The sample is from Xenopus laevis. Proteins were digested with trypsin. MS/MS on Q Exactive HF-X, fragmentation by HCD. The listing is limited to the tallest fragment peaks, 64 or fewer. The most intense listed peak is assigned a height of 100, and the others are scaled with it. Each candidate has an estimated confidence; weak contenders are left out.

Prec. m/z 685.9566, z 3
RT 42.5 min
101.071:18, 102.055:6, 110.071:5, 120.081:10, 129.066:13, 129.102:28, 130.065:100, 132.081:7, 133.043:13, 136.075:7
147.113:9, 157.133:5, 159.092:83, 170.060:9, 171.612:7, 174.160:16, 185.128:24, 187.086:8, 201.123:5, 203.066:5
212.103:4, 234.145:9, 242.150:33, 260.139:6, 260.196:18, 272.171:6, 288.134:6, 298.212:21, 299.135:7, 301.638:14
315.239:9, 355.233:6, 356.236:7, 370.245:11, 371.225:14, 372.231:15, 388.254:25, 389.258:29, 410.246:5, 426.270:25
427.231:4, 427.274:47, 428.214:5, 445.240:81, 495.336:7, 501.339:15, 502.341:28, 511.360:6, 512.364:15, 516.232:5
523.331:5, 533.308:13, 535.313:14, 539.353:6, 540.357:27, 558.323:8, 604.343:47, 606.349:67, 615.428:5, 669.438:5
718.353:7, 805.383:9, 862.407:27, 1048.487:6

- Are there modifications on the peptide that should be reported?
  The answer is yes: carbamidomethylation on C5 and carbamidomethylation on C13.

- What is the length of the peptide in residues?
  18 residues long.

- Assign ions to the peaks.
  147.113 (y1 +K) | 234.145 (y2 +S) | 445.240 (y4 +PN) | 558.323 (y5 +I) | 718.353 (y6 +C(+57.02)) | 805.383 (y7 +S) | 862.407 (y8 +G) | 1048.487 (y9 +W) | 129.066 (b2 +GA) | 129.102 (y1-H2O) | 427.231 (y4-H2O) | 428.214 (y4-NH3) | 516.232 (y9-NH3++) | 101.071 (a2) | 299.135 (internal-PNS) | 102.055 (immonium E) | 133.043 (immonium C(cam)) | 159.092 (immonium W)

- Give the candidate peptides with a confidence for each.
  {"GASDC(+57.02)TEWTWGSC(+57.02)IPNSK": 0.99}

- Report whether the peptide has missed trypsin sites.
  Zero missed sites.

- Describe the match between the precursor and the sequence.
  Taking 685.9560 as the calculated m/z, the error equals +0.8 ppm.

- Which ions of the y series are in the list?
  y1, y2, y4, y5, y6, y7, y8 and y9.

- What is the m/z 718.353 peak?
  The peak at m/z 718.353 comes from y6, that is, the last 6 residues (CIPNSK), charge 1+.